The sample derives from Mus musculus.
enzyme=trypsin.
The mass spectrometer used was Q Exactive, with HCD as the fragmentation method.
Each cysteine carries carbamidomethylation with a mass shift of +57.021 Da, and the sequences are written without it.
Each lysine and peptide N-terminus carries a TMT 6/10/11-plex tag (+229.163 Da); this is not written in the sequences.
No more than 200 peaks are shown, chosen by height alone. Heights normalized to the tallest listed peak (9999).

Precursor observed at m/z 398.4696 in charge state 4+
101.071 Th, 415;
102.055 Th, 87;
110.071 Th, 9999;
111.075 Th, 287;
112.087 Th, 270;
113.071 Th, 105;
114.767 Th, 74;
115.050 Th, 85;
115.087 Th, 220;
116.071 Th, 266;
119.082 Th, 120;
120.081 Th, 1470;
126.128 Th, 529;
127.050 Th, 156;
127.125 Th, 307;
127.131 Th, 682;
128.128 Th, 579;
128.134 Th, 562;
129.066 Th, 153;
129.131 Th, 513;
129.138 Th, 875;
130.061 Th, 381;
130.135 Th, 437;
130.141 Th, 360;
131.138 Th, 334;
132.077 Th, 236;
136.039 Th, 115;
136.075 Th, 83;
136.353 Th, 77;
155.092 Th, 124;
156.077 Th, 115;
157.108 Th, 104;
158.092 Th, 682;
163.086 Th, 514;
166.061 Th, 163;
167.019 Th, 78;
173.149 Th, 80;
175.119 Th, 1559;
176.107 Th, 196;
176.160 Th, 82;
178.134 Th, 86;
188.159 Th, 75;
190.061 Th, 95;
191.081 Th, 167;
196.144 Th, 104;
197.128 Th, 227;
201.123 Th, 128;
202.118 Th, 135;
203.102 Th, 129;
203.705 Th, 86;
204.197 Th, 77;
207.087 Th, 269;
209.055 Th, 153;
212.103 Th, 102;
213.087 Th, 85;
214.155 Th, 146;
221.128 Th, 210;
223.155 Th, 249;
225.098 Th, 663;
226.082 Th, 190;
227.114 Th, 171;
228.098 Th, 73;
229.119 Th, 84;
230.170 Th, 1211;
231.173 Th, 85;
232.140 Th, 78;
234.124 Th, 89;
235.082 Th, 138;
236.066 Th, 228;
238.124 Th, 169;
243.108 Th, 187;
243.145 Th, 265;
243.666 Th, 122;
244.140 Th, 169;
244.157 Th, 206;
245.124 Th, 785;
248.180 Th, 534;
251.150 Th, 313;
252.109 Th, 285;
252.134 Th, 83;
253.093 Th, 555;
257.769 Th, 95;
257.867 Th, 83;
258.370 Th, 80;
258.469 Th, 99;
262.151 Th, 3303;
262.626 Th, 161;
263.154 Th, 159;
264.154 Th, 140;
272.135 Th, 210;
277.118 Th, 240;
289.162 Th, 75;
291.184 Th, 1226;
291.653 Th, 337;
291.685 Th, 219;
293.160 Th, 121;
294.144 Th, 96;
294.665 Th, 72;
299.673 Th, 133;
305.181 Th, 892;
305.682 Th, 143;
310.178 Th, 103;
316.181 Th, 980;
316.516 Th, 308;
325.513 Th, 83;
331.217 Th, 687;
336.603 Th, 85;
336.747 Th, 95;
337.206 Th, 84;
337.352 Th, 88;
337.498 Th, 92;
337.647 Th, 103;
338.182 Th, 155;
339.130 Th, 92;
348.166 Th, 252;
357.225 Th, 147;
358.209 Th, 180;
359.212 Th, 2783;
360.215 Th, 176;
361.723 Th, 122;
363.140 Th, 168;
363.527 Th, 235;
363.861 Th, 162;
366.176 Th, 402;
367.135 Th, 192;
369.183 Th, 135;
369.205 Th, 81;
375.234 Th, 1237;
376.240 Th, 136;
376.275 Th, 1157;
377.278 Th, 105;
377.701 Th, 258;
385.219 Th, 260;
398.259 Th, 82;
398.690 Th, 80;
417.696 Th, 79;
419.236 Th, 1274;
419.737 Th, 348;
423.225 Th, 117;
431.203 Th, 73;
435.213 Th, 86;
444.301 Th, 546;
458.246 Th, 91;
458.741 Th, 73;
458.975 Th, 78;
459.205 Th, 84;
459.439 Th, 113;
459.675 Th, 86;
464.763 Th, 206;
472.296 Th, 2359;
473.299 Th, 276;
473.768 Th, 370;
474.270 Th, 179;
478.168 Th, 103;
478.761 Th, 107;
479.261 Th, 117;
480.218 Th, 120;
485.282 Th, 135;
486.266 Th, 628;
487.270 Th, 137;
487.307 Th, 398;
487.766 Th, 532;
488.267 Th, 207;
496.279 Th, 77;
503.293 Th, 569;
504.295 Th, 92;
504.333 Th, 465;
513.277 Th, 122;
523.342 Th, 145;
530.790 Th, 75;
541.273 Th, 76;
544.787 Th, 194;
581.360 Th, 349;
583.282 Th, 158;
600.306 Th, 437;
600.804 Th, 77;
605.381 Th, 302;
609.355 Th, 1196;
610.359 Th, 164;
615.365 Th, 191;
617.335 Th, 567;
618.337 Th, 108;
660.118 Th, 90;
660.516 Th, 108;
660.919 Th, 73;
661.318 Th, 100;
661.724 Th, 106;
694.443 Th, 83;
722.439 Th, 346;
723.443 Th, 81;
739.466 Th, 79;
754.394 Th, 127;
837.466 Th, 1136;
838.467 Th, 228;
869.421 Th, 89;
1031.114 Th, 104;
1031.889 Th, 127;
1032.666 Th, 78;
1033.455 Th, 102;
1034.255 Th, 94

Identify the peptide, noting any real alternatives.
ELHLDHNQISR
Chance of being right: 99%

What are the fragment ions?
101.071: immonium Q
102.055: immonium E
110.071: immonium H
111.075: immonium H 13C
112.087: immonium R-17
126.128: reporter ion
127.125: reporter ion
127.131: reporter ion
128.128: reporter ion
128.134: reporter ion
129.131: reporter ion
129.138: reporter ion
130.135: reporter ion
130.141: reporter ion
131.138: reporter ion
157.108: y1-18
158.092: y1-17
175.119: y1
201.123: int(IS)
223.155: int(LH-28)
225.098: int(DH-28)
229.119: int(LD)
230.170: intact tag
231.173: intact tag 13C
243.108: int(NQ)
243.145: y4-18^2+
244.140: y2-18
245.124: y2-17
251.150: int(LH)
252.109: int(HN)
252.134: y6^3+
253.093: int(DH)
262.151: y2
263.154: y2 13C
305.181: b3^2+
305.682: b3^2+ 13C
325.513: b6^3+
331.217: a1
357.225: y3-18
358.209: y3-17
359.212: b1
360.215: b1 13C
361.723: b4^2+
363.527: b7^3+
363.861: b7^3+ 13C
366.176: int(HLD)
367.135: int(DHN)
369.183: y6-17^2+
375.234: y3
376.240: y3 13C
377.701: y6^2+
419.236: b5^2+
419.737: b5^2+ 13C
435.213: y7^2+
444.301: a2
472.296: b2
473.299: b2 13C
478.761: b6-18^2+
479.261: int(LHLD)
480.218: int(LDHN)
485.282: y4-18
486.266: y4-17
487.270: y4-17 13C
487.766: b6^2+
488.267: b6^2+ 13C
503.293: y4
504.295: y4 13C
544.787: b7^2+
581.360: a3
600.306: y5-17
609.355: b3
610.359: b3 13C
617.335: y5
618.337: y5 13C
694.443: a4
722.439: b4
723.443: b4 13C
754.394: y6
837.466: b5
838.467: b5 13C
869.421: y7

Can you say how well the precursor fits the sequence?
The calculated m/z comes out at 398.4692, for an error of +1.0 ppm.

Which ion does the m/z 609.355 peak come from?
The signal at m/z 609.355 is annotated b3: the first 3 residues (ELH), charge 1+.

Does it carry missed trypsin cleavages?
It has none.